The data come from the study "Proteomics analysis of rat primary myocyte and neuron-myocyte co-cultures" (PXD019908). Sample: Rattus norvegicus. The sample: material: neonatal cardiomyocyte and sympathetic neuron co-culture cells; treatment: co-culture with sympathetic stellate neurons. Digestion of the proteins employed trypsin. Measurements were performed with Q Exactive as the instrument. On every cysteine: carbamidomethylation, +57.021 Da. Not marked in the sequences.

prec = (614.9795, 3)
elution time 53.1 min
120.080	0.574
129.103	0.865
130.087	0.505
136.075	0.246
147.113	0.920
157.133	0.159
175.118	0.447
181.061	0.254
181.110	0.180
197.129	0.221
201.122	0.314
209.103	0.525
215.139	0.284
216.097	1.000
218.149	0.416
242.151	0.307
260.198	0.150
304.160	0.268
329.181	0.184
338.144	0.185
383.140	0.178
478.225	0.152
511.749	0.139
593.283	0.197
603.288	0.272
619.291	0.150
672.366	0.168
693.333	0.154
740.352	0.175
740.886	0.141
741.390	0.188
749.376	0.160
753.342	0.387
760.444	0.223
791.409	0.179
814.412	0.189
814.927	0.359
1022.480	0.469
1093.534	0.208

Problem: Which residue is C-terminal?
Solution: Lysine, written K.

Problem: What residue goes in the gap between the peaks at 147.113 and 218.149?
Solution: The match is alanine (A): gap 71.036, residue mass 71.037.

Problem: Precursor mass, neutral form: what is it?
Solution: The value is 1841.917 Da, the product of (m/z − 1.00728) and 3.

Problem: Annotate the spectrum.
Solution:
ion	m/z
F immonium	120.08
y1-H2O	129.10
y1-NH3	130.09
y1	147.11
y2-NH3	201.12
b2	216.10
y2	218.15
internal LQ	242.15
y3-NH3	329.18
b8++	478.23
b11++	619.29
y12++	672.37
b13-H2O++	740.35
y13++	740.89
y13++ 13C	741.39
b13++	749.38
y7	760.44
y14++	814.41

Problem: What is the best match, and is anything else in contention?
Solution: SQFHSRPDQPGFLQAK
Probability correct: 0.99

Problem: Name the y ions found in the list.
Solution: y1, y2, y7, y12, y13 and y14.